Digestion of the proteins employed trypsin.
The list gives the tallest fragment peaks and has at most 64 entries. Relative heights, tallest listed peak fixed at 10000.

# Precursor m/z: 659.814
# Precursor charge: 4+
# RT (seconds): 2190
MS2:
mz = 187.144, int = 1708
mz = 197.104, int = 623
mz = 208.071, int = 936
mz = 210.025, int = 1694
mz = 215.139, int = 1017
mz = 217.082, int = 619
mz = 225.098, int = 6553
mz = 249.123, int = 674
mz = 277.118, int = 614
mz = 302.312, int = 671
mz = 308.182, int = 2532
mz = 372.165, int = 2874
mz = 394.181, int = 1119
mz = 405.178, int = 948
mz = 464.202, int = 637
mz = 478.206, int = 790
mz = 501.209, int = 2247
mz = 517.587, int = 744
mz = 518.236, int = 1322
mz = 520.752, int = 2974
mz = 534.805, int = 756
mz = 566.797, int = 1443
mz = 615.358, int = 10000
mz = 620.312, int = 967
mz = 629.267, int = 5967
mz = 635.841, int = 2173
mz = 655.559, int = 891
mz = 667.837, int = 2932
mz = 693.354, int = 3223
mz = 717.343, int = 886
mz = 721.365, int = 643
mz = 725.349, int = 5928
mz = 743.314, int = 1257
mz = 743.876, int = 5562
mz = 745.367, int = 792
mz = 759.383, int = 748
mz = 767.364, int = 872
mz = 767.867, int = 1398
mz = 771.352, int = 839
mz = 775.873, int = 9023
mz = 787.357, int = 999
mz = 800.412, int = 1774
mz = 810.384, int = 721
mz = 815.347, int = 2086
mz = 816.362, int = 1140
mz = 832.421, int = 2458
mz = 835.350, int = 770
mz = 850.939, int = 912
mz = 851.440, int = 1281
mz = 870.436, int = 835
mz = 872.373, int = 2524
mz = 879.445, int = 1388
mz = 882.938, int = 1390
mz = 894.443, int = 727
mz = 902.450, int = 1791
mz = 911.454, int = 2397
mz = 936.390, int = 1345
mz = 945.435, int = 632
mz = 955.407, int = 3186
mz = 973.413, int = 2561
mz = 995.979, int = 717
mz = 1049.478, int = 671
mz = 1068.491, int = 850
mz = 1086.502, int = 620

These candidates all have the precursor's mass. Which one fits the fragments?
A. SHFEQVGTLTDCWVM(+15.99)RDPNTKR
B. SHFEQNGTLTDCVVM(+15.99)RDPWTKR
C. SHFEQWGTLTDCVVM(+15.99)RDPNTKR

Best fit: C
Compare the matched b and y ions: 7 for A, 5 for B and 18 for C.

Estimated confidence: 0.99
Ions assigned:
y5 615.358
y13^2 775.873
b2 225.098
b5 629.267
y12^2 725.349
y13-CH4SO^2 743.876
y12-CH4SO^2 693.354
b8-H2O 955.407
y11^2 667.837
b3 372.165
b8 973.413
y5^2 308.182
b7 872.373
y14^2 832.421
y16^2 911.454
b4 501.209
y11-CH4SO^2 635.841
b6 815.347
y16-H2O^2 902.450
y14-CH4SO^2 800.412
int(TL-CO) 187.144
y9^2 566.797
y13-NH3^2 13C 767.867
y15^2 882.938
int(VM(+15.99)RD) 518.236
y15-CH4SO^2 13C 851.440
int(TL) 215.139
a6 787.357
int(FEQ) 405.178
y15-CH4SO^2 850.939
precursor-NH3^4 655.559
y13-NH3^2 767.364
b9-H2O 1068.491
b8-H2O^2 478.206
y13^3 517.587
y17-NH3^2 995.979
int(FE-CO) 249.123
a2 197.104
b9 1086.502
int(TD) 217.082
int(FE) 277.118